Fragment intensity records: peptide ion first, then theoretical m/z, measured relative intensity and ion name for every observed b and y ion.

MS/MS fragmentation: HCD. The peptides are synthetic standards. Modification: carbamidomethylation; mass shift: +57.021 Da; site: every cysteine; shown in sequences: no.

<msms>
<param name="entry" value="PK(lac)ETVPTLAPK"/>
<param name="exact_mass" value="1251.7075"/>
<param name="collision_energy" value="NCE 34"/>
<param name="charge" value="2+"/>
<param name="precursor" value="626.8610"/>
<mass>147.113 244.166 298.176 315.203 362.697 427.219 428.287 469.763 528.266 529.334 578.335 626.387 627.335 724.388 725.456 825.435 826.503 938.519 955.546 1009.556 1155.662</mass>
<rel>18.3 100.0 37.7 21.5 1.0 35.8 4.4 0.9 17.9 1.0 3.2 36.8 15.4 1.4 4.9 9.4 14.5 3.8 34.4 5.6 12.9</rel>
<assignment>"y1" "y2" "b2" "y3" "b6^2" "b3" "y4" "b8^2" "b4" "y5" "y10^2" "y6" "b5" "b6" "y7" "b7" "y8" "b8" "y9" "b9" "y10"</assignment>
</msms>

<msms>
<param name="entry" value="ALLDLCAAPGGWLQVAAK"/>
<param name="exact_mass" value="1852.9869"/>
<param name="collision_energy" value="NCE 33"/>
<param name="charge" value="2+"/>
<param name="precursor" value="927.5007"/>
<mass>147.113 185.128 218.150 289.187 298.213 388.255 413.239 513.790 516.314 526.324 629.398 686.354 757.391 815.477 828.428 835.440 872.499 929.520 1026.573 1097.610 1168.647 1328.678 1441.762 1556.789</mass>
<rel>6.8 26.6 5.9 10.6 7.3 9.2 27.6 1.9 12.1 5.1 10.3 1.7 2.8 2.6 2.0 0.9 4.1 5.8 100.0 23.5 19.0 17.8 3.2 2.7</rel>
<assignment>"y1" "b2" "y2" "y3" "b3" "y4" "b4" "y10^2" "y5" "b5" "y6" "b6" "b7" "y7" "b8" "y16^2" "y8" "y9" "y10" "y11" "y12" "y13" "y14" "y15"</assignment>
</msms>

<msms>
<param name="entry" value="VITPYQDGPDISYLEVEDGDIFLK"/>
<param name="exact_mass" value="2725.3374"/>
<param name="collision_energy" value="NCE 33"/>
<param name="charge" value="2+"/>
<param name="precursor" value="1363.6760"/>
<mass>147.113 213.160 260.197 407.265 520.349 692.398 807.425 936.467 1035.536 1440.726</mass>
<rel>70.3 70.4 34.6 100.0 68.3 60.1 42.8 39.1 41.1 30.8</rel>
<assignment>"y1" "b2" "y2" "y3" "y4" "y6" "y7" "y8" "y9" "y12"</assignment>
</msms>

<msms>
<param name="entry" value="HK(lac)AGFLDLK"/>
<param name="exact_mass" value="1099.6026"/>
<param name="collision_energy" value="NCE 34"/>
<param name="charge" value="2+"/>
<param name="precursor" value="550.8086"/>
<mass>147.113 260.197 307.158 338.182 375.224 409.219 466.241 488.308 613.309 692.398 726.393 763.435 841.420 954.504 963.551</mass>
<rel>72.7 90.2 3.1 100.0 16.4 9.3 10.0 6.3 35.1 16.8 16.3 49.0 85.2 8.4 28.7</rel>
<assignment>"y1" "y2" "b5^2" "b2" "y3" "b3" "b4" "y4" "b5" "y6" "b6" "y7" "b7" "b8" "y8"</assignment>
</msms>

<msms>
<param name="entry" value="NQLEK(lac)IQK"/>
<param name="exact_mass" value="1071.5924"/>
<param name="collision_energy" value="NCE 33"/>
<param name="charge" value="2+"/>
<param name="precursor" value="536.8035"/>
<mass>147.113 243.109 275.171 356.193 388.255 485.235 588.372 685.352 717.414 830.498 958.557</mass>
<rel>38.2 54.9 23.6 13.7 20.5 1.9 31.8 3.1 68.0 100.0 2.6</rel>
<assignment>"y1" "b2" "y2" "b3" "y3" "b4" "y4" "b5" "y5" "y6" "y7"</assignment>
</msms>

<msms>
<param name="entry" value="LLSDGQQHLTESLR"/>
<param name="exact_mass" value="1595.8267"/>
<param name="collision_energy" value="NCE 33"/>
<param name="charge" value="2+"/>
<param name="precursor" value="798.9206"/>
<mass>175.119 227.175 375.235 584.807 605.325 685.837 718.409 742.373 742.379 855.468 983.527 1168.607 1370.666</mass>
<rel>76.1 32.4 59.2 48.2 67.2 60.8 92.4 32.7 32.7 100.0 51.7 41.1 75.5</rel>
<assignment>"y1" "b2" "y3" "y10^2" "y5" "y12^2" "y6" "b7" "y13^2" "y7" "y8" "y10" "y12"</assignment>
</msms>